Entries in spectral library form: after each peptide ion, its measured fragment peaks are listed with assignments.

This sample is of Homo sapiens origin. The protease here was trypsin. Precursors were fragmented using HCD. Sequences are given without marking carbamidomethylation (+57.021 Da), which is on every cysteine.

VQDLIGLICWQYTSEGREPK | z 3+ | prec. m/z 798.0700
101.072 197 imm(Q)
110.072 252
117.103 537
120.081 782
129.102 781 y1-18
130.087 160 y1-17
133.043 102 imm(C(cam))
136.076 875 imm(Y)
143.118 253
147.113 212 y1
159.091 208 imm(W)
169.097 109
171.113 191
175.119 431
183.149 317
186.124 196
197.129 201
199.180 220
200.140 103 a2
201.124 384
211.108 427 b2-17
219.114 171
226.082 217
227.066 194
228.134 646 b2
229.119 247
235.144 188
244.093 695
244.165 408 y2
263.138 241
274.121 98
274.187 320
284.196 370 internal LIG
297.120 199
319.122 180
326.136 104 b3-17
343.161 999 b3
347.118 176
357.176 297 internal QDL
399.224 289 internal DLIG
411.223 99
479.158 194
586.329 274 y5
686.880 197
733.407 131
770.851 229 y12^2
800.435 182
802.404 267 y7
827.386 165 y13^2
893.471 96
903.444 473 y8
912.441 242 y15^2
919.470 98
937.482 100
1005.505 200
1020.520 279
1045.521 312
1048.491 104 y9-18
1066.500 549 y9
1177.561 173 y10-17
1194.569 285 y10
1254.658 194
1380.654 166 y11
1540.669 183 y12
P(correct): 0.99

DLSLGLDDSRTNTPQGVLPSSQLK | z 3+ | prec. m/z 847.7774
101.071 178 imm(Q)
120.081 127
129.102 186 y1-18
130.087 97 y1-17
136.076 292
147.113 136 y1
171.112 46 internal LG
173.129 239
186.087 48 internal QG
201.124 795 a2
226.119 156 internal PQ
229.118 465 b2
244.165 112
258.145 59 internal SLG
265.118 110
283.138 53 internal PQG
286.103 97
293.112 100
298.140 551 b3-18
316.151 338 b3
331.196 123
355.164 48
399.223 55 internal LGLD
411.222 152 b4-18
468.243 107 b5-18
486.259 46 b5
577.334 325 y11^2
647.808 396
659.372 756 y6
692.385 146
714.704 123
739.466 179
772.454 279 y7
855.492 48
856.960 103 y16^2
857.461 144 y16^2 M+1
914.471 123 y17^2
914.969 178 y17^2 M+1
928.545 218 y9
929.536 122
955.529 119
956.555 272
962.475 52
971.996 371 y18^2
1028.536 182 y19^2
1029.516 150
1039.568 47 y10-17
1048.034 46 y20-18^2
1048.540 178 y20-17^2
1049.026 115
1057.047 587 y20^2
1057.550 999 y20^2 M+1
1068.625 120
1113.579 126 y21^2
1114.605 204
1153.659 214 y11
1154.629 149
1157.091 146 y22^2
1157.609 304
1273.729 187
1284.604 50
1294.589 146
1388.666 182 b13
1454.696 113
P(correct): 0.99

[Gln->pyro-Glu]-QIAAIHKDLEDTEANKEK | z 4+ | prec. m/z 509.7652
102.056 94 imm(E)
110.072 85 imm(H)
115.087 15
127.087 61
129.067 62
129.103 82 y1-18
130.087 17 y1-17
136.077 58
137.117 112
142.087 36
147.113 51 y1
157.134 17
159.077 63
166.062 16
169.098 22
171.151 19
187.072 20
187.109 999
197.129 226 a2
207.114 36 b2-18
215.103 181
225.124 20 b2
251.152 17
252.182 55
258.109 38
258.146 15 y2-18
266.163 16
296.162 88 b3
339.205 19 a4
367.199 19 b4
410.216 48 y7^2
436.308 40
453.734 21 y16^4
453.987 17 y16^4 M+1
467.729 19 y8^2
488.294 17
497.255 16
518.293 36 y4
519.591 80 y13^3
525.267 40
549.393 41
557.287 74 y14^3
557.824 15
580.967 66 y15^3
589.335 82 y5
603.340 19
604.646 147 y16^3
606.849 16
609.316 16 b11^2
616.406 16
620.428 104
638.351 41
651.334 41
691.464 15
700.360 14 y6-18
706.346 17
710.354 48 y12^2
718.371 38 y6
732.380 35
778.882 47 y13^2
802.472 177
806.495 612
819.430 47 y7
934.445 20 y8
P(correct): 0.99

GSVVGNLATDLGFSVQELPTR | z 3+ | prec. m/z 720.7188
120.082 340 imm(F)
133.087 47
159.113 92 internal SV-28
175.120 114 y1
187.109 46 internal SV
205.099 25 internal GF
226.120 416 b3-18
228.136 76 internal NL
244.131 217 b3
258.110 62 internal QE
274.121 59
283.141 23
284.011 88
285.158 57 internal GNL
315.171 24 internal SVQ
315.205 67 a4
343.199 102 b4
356.195 133 y3-17
363.204 163 y6-18^2
371.196 24 internal QEL
373.222 880 y3
454.977 56
465.962 24
478.979 67
479.228 31
486.308 480 y4
496.993 69
497.239 83 b6-17
507.978 26
509.995 129
529.922 23
547.929 310
565.940 203
590.906 24
592.315 48
609.336 31 b7-18
610.326 85 b7-17
615.350 607 y5
627.357 106
668.334 31
678.939 91
681.364 57 y12^2
688.929 57
725.397 70 y6-18
726.384 172 y6-17
743.409 999 y6
841.433 28
842.478 250 y7
901.443 24
912.489 60 y8-17
914.465 70 b10
929.510 519 y8
1010.534 28
1066.567 27 b12-18
1067.552 73 b12-17
1076.584 144 y9
1084.561 56 b12
1116.580 29 y10-17
1133.602 279 y10
1135.623 51
1246.693 52 y11
1362.699 24
1463.762 50
1533.798 24 y14
P(correct): 0.99